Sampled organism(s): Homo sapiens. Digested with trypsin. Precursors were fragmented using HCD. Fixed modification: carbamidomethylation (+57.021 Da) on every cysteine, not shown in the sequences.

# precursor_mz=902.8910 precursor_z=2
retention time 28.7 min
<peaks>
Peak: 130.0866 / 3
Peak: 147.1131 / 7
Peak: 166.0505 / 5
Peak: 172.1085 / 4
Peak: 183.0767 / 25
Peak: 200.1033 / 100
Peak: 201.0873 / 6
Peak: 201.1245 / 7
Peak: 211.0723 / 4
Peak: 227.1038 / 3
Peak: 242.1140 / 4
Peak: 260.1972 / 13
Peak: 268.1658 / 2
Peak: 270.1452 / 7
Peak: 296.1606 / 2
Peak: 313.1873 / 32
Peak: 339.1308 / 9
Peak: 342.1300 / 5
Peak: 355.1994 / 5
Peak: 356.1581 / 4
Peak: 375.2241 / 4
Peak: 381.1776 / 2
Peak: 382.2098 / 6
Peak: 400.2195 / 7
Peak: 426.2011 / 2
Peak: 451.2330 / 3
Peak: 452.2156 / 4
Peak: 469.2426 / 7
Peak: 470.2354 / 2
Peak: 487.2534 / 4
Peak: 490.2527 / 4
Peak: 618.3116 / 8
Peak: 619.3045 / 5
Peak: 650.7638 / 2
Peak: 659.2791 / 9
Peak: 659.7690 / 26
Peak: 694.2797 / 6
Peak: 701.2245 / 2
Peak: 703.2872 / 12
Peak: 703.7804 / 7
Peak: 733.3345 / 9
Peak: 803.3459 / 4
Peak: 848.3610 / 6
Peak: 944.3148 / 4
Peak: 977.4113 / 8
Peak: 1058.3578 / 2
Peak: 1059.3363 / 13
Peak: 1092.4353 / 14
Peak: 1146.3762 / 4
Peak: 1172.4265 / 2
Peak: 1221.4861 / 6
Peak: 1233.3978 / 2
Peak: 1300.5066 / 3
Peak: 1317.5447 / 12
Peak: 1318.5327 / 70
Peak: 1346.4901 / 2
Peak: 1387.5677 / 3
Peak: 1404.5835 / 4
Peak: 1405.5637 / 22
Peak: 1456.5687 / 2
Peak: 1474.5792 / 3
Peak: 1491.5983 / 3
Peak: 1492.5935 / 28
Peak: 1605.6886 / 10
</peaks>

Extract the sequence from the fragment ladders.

The precursor m/z of 902.8910 at charge 2+ translates to a neutral mass of 1803.767 Da.

y series, read from the C-terminus, beginning at water plus a proton (19.018):
y1 147.1131: +128.0953 = K
y2 260.1972: +113.0841 = L/I
y3 375.2241: +115.0269 = D
y4 490.2527: +115.0286 = D
y5 618.3116: +128.0589 = Q
y6 733.3345: +115.0229 = D
y7 848.3610: +115.0265 = D
y8 977.4113: +129.0503 = a gap consistent with E
y9 1092.4353: +115.0240 = D
y10 1221.4861: +129.0508 = E
y11 1318.5327: +97.0466 = P
y12 1405.5637: +87.0310 = S
y13 1492.5935: +87.0298 = S
y14 1605.6886: +113.0951 = L/I
Spacing between the final y ion and MH+: 199.09 = a gap that fits A + Q (order open)

b ions in order from the N-terminus, measured from a proton (1.007):
b2 200.1033: +199.0960 = a gap that fits A + Q (order open)
b3 313.1873: +113.0840 = L/I
b4 400.2195: +87.0322 = S
b5 487.2534: +87.0339 = S

Reading, N- to C-terminus: [199.0960]LSSPED[129.0503]DDQDDLK (unresolved stretches are given as masses). Read L as L or I.

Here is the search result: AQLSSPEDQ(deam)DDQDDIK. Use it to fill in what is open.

199.0960 = AQ (calculated 199.096)
129.0503 = Q(deam) (calculated 129.043)
Its calculated mass is 1803.765 Da, and the precursor gives 1803.767.

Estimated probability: 99%
Fragment annotation: 130.0866 y1-NH3, 147.1131 y1, 172.1085 a2, 183.0767 b2-NH3, 200.1033 b2, 201.1245 internal LS, 227.1038 internal PE, 260.1972 y2, 296.1606 b3-NH3, 313.1873 b3, 342.1300 internal PED, 375.2241 y3, 382.2098 b4-H2O, 400.2195 b4, 469.2426 b5-H2O, 487.2534 b5, 490.2527 y4, 618.3116 y5, 650.7638 y11-H2O²⁺, 659.7690 y11²⁺, 694.2797 y12-H2O²⁺, 701.2245 internal PEDQ(deam)DD, 703.2872 y12²⁺, 733.3345 y6, 803.3459 y14²⁺, 848.3610 y7, 977.4113 y8, 1092.4353 y9, 1221.4861 y10, 1318.5327 y11, 1405.5637 y12, 1474.5792 y13-H2O, 1492.5935 y13, 1605.6886 y14